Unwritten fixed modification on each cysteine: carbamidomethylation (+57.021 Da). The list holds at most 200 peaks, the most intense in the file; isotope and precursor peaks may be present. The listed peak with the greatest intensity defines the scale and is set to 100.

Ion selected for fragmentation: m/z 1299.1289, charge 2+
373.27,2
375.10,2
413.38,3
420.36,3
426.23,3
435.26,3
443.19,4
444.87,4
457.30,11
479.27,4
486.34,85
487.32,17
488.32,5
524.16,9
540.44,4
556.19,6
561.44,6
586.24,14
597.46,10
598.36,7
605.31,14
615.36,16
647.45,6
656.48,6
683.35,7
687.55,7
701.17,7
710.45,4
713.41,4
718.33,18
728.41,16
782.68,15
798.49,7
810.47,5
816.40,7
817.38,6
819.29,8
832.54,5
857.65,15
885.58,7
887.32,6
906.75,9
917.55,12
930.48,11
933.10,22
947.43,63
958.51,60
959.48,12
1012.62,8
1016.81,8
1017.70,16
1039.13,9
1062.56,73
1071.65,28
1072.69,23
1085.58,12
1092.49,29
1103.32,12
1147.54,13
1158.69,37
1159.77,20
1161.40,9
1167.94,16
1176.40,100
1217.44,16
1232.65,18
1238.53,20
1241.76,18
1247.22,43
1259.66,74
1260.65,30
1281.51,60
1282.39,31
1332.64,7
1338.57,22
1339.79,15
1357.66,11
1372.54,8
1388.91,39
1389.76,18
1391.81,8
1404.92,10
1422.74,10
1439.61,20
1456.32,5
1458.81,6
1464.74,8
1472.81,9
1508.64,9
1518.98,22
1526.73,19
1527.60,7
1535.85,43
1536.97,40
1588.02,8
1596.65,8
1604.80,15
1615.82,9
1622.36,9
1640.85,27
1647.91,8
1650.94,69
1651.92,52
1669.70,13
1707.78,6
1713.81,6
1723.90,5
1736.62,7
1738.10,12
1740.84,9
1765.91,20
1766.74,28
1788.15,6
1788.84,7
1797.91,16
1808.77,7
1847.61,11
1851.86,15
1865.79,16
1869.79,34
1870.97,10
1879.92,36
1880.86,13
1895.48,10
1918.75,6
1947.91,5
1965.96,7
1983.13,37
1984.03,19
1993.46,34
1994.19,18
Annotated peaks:
* 486.34 = y4
* 615.36 = y5 +E
* 728.41 = y6 +L
* 857.65 = y7 +E
* 958.51 = y8 +T
* 1071.65 = y9 +L
* 1158.69 = y10 +S
* 1259.66 = y11 +T
* 1388.91 = y12 +E
* 1535.85 = y13 +F
* 1650.94 = y14 +D
* 1765.91 = y15 +D
* 1879.92 = y16 +N
* 1176.40 = y20++
* 375.10 = b3 +FVK
* 605.31 = b5 +DD
* 718.33 = b6 +L
* 832.54 = b7 +N
* 947.43 = b8 +D
* 1062.56 = b9 +D
* 1338.57 = b11 +FE
* 1439.61 = b12 +T
* 1526.73 = b13 +S
* 1740.84 = b15 +LT
* 1869.79 = b16 +E
* 1983.13 = b17 +L
* 597.46 = y5-H2O
* 710.45 = y6-H2O
* 1241.76 = y11-H2O
* 930.48 = b8-NH3
* 1422.74 = b12-NH3
* 1508.64 = b13-H2O
* 1723.90 = b15-NH3
* 1851.86 = b16-H2O
* 1965.96 = b17-NH3
* 487.32 = y4 isotope
* 959.48 = y8 isotope
* 1072.69 = y9 isotope
* 1159.77 = y10 isotope
* 1260.65 = y11 isotope
* 1389.76 = y12 isotope
* 1527.60 = b13 isotope
* 1536.97 = y13 isotope
* 1651.92 = y14 isotope
* 1870.97 = b16 isotope
* 1880.86 = y16 isotope
* 1984.03 = b17 isotope
Leading candidate: FVKDDLNDDFETSLTELEPLEK
Estimated confidence: 0.99
Error: +0.0 ppm
Matched intensity: 58%
Cleavages seen: 16 of 21
Protein match: ABC transporter ATP-binding protein (NWMN_0780, A0A0H3K7P8)
Protein positions: 240-261
Precursor neutral mass: 2596.243 Da
Order not fixed by the main ion series: F1-V2, P19-K22

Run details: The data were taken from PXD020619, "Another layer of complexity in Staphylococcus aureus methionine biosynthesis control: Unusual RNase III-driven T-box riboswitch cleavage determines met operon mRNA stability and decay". Sample from Staphylococcus aureus subsp. aureus str. Newman. Sample conditions: strain: Newman; material: cells; medium: chemically defined medium without methionine; treatment: methionine addition after methionine deprivation; dose: 10 mM methionine. The digesting enzyme was trypsin. MS2 resolution: low (0.5 m/z tolerance).